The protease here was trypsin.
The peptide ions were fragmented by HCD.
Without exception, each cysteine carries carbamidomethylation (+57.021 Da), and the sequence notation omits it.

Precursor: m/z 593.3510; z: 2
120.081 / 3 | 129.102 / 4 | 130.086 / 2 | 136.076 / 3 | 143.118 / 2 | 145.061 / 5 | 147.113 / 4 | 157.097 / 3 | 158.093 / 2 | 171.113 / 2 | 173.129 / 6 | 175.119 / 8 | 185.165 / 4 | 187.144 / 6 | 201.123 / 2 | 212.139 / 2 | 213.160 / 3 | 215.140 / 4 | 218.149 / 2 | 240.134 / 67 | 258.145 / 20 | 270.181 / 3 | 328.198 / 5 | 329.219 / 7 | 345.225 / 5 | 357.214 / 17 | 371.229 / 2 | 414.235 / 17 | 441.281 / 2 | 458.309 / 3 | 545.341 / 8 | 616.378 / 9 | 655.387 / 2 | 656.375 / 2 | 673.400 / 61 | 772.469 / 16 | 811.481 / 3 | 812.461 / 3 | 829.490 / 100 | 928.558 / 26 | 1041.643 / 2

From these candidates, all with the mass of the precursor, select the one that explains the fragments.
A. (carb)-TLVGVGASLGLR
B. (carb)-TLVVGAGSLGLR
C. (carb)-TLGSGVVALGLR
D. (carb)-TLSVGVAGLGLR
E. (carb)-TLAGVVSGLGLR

A. Totals of matched b and y ions: 14 for A, 11 for B, 7 for C, 7 for D and 7 for E.

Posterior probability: 0.99
Peak assignments:
int VG-CO	129.102
int LG-CO	143.118
b1	145.061
int VG	157.097
y1-NH3	158.093
int LG	171.113
int SL-CO	173.129
y1	175.119
int LV-CO	185.165
int SL	201.123
int LV	213.160
b2-H2O	240.134
b2	258.145
int LVG	270.181
y3-NH3	328.198
a3	329.219
y3	345.225
b3	357.214
int SLGL	371.229
b4	414.235
y4-NH3	441.281
y4	458.309
y5	545.341
y6	616.378
y7-H2O	655.387
y7-NH3	656.375
y7	673.400
y8	772.469
y9-H2O	811.481
y9-NH3	812.461
y9	829.490
y10	928.558
y11	1041.643